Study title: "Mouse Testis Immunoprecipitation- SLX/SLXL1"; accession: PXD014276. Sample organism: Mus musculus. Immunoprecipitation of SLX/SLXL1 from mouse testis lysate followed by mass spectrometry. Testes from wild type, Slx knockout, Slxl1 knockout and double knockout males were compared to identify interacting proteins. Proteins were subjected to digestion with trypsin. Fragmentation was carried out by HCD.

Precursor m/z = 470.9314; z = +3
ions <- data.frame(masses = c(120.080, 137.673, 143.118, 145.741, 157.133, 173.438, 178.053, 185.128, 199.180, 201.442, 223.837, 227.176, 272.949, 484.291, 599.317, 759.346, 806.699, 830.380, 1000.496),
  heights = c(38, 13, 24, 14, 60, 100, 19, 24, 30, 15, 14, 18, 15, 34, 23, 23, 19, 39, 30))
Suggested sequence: ALLLGLAC(+57.02)N(+0.98)HSLK
Estimated probability: 0.98
Modified residues: carbamidomethylation on C8 and deamidation on N9 | Protein match: F-actin-uncapping protein LRRC16A (Carmil1, Q6EDY6) | Measured neutral mass: 1409.772 Da | Stretches of unproven order: A1-L2, G5-L6, H10-K13
Marked peaks: 157.13 -> a2, 185.13 -> b2, 199.18 -> int LL-CO, 227.18 -> int LL, 484.29 -> y4, 599.32 -> y5, 759.35 -> y6, 830.38 -> y7, 1000.50 -> y9